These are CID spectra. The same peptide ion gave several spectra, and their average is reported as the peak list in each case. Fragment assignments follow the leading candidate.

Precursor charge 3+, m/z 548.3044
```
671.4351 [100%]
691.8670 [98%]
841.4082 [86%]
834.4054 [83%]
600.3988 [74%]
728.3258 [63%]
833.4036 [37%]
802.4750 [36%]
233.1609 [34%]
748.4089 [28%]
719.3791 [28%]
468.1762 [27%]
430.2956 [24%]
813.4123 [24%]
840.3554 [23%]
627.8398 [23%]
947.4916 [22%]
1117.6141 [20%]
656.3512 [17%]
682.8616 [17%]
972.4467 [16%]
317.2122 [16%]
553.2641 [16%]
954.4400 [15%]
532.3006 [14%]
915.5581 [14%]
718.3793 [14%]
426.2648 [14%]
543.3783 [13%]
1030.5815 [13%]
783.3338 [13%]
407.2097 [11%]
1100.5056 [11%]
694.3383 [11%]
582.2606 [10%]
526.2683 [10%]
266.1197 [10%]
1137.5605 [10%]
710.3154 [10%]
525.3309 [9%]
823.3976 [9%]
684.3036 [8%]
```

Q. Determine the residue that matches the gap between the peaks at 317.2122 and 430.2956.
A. The gap equals 113.0834 and corresponds to leucine or isoleucine (L/I), which has a residue mass of 113.0841.

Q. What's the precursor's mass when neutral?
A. 1641.891 Da, calculated as (m/z − 1.00728) × 3.

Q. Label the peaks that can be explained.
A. 317.21: y3; 430.30: y4; 543.38: y5; 600.40: y6; 671.44: y7; 802.48: y8; 915.56: y9; 1030.58: y10; 1117.61: y11; 627.84: y12++; 656.35: y13++; 691.87: y14++; 748.41: y15++; 526.27: b5; 728.33: b7; 841.41: b8; 972.45: b9; 1100.51: b11; 682.86: y14-H2O++; 710.32: b7-H2O; 823.40: b8-H2O; 954.44: b9-H2O; 233.16: a2; 813.41: a8; 266.12: int. AGH

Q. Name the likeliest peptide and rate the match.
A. FIAGHSDLMAGILAVK
Confidence in the match: confident, 99%
Not ruled out: nothing close

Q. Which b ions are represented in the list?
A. b5, b7, b8, b9 and b11.

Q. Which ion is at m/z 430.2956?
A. The ion at m/z 430.2956 is y4, corresponding to the last 4 residues (LAVK), charge 1+.

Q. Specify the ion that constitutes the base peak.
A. Peak at m/z 671.4351, assigned y7: the last 7 residues (AGILAVK), charge 1+.